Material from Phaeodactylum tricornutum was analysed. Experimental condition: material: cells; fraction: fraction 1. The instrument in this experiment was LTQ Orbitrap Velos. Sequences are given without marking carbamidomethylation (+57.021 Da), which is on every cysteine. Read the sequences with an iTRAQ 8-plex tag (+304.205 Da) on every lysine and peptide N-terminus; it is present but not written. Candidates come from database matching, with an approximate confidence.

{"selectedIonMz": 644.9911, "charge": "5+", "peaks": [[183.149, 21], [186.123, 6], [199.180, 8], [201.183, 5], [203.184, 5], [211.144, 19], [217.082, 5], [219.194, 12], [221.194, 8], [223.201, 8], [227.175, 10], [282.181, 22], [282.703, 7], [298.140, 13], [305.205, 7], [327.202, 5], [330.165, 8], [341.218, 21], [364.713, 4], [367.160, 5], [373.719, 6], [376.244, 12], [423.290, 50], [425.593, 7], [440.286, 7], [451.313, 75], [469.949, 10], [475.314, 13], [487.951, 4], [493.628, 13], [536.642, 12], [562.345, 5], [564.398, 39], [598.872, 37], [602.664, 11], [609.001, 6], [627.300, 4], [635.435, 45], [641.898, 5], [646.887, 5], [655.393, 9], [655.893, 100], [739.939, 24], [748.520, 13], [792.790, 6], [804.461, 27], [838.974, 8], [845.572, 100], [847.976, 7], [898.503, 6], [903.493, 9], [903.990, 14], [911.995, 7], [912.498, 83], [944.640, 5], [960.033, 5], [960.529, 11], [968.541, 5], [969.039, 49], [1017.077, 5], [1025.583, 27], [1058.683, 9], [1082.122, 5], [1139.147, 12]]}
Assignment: AVSTTKNPAESEIIINVPLAIK (very high, 99%)
Modifications: only the fixed ones
Chemical formula: C124[13C]21H250N35[15N]3O42
Precursor mass error: -0.6 ppm
Matched intensity: 84%
Observed mass: 3219.919 Da
Fragment annotation: 451.31 = y1 +K, 564.40 = y2 +I, 282.70 = y2++, 635.44 = y3 +A, 748.52 = y4 +L, 845.57 = y5 +P, 423.29 = y5++, 944.64 = y6 +V, 1058.68 = y7 +N, 376.24 = b1 +A, 475.31 = b2 +V, 562.35 = b3 +S, 598.87 = b6++ +TTK, 655.89 = b7++ +N, 739.94 = b9++ +PA, 804.46 = b10++ +E, 847.98 = b11++ +S, 912.50 = b12++ +E, 969.04 = b13++ +I, 1025.58 = b14++ +I, 1082.12 = b15++ +I, 1139.15 = b16++ +N, 646.89 = b7-H2O++, 838.97 = b11-H2O++, 903.49 = b12-H2O++, 903.99 = b12-NH3++, 960.03 = b13-H2O++, 960.53 = b13-NH3++, 183.15 = int PL-CO, 199.18 = int II-CO, 211.14 = int PL, 217.08 = int ES, 227.18 = int II, 282.18 = int PLA, 298.14 = int PAE, 327.20 = int INV, 330.17 = int SEI, 341.22 = int IIN, 440.29 = int IINV, 627.30 = int PAESEI